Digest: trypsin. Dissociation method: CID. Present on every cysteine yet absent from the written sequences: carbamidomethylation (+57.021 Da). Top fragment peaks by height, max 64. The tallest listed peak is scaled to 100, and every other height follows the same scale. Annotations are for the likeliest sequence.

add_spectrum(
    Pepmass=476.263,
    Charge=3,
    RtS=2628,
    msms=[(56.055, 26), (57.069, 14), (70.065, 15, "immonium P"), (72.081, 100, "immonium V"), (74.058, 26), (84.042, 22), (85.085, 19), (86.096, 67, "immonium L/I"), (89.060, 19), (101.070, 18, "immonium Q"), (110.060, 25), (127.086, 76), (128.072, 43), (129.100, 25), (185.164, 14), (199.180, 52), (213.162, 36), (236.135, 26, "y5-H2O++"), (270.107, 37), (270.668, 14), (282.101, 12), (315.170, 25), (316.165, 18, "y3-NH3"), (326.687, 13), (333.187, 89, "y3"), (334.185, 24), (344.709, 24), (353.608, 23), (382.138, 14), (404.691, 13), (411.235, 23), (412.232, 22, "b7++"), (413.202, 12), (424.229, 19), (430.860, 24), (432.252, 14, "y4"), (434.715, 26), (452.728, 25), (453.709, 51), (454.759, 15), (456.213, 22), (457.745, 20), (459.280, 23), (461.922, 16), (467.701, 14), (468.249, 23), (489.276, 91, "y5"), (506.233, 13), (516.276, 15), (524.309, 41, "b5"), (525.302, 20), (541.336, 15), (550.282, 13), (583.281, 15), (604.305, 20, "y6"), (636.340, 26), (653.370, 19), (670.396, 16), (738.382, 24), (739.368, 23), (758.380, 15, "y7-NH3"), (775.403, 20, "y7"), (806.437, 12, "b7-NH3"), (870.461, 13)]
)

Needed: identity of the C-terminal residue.
It is arginine (R).

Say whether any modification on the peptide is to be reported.
Yes, list carbamylation on K7.

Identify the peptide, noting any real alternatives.
LPAEIQK(+43.01)DGVSAR (very likely)

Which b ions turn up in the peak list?
b5 and b7.

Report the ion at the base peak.
m/z 72.081 corresponds to immonium V, i.e. the immonium ion of valine.

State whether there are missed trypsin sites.
Missed sites: 0.